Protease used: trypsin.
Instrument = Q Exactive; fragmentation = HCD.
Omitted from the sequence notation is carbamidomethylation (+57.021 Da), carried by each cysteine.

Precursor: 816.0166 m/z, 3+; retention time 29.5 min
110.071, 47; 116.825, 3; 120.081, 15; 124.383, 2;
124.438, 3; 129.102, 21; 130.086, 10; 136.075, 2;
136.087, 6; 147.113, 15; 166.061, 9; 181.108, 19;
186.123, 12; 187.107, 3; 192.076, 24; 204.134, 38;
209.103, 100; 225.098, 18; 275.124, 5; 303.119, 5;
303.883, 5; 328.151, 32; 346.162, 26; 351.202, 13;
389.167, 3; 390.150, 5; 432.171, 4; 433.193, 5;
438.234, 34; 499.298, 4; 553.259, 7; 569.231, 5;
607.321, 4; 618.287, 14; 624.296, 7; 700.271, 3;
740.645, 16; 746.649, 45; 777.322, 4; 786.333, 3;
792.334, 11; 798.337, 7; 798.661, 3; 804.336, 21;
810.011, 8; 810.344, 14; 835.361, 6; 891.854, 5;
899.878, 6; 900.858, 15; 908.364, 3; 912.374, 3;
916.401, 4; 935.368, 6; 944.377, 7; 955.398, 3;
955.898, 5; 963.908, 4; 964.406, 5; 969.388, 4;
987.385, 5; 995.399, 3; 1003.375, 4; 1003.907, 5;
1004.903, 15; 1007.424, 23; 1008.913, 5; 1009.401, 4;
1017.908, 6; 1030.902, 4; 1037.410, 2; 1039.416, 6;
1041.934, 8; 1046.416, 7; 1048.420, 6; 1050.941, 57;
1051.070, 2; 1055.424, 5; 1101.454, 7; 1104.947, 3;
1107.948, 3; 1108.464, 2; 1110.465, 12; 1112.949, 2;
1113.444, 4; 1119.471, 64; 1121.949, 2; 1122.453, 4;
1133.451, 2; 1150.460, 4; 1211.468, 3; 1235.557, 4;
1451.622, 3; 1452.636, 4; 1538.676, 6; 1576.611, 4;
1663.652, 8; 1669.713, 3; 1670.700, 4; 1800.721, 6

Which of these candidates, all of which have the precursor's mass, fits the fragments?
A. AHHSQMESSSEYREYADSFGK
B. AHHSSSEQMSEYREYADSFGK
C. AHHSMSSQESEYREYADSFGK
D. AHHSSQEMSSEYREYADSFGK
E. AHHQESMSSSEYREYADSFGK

The answer is D. Matching the b and y ions to the spectrum gives 24 for A, 23 for B, 22 for C, 29 for D and 22 for E.

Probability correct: 99%
Annotation: b2 = 209.103, y19++ = 1119.471, y18++ = 1050.941, immonium H = 110.071, y19+++ = 746.649, y2 = 204.134, y4 = 438.234, b3-H2O = 328.151, b3 = 346.162, y17++ = 1007.424, y1-H2O = 129.102, a2 = 181.108, int(HS) = 225.098, immonium F = 120.081, y1 = 147.113, b17++ = 1004.903, y10++ = 618.287, p-NH3+++ = 810.344, y3 = 351.202, y19-H2O++ = 1110.465, y2-H2O = 186.123, y20+++ = 792.334, y1-NH3 = 130.086, p-H2O+++ = 810.011, y18-H2O++ = 1041.934, y5 = 553.259, y6 = 624.296, b18-H2O++ = 1039.416, y15++ = 899.878, y14++ = 835.361, b18++ = 1048.420, y13 = 1538.676, int(HH) = 275.124, b4 = 433.193, y16++ isotope = 964.406, y16-NH3++ isotope = 955.898, b7 = 777.322, b20++ = 1150.460, b19++ isotope = 1122.453, y10 = 1235.557, int(SSQE) = 432.171, y8 = 916.401, y16++ = 963.908, b19-NH3++ = 1113.444, b11 = 1211.468, y2-NH3 = 187.107, b8 = 908.364, y14 = 1669.713, b9 = 995.399, y16-NH3++ = 955.398, b7++ = 389.167, immonium Y = 136.075, b19++ = 1121.949, b19-H2O++ = 1112.949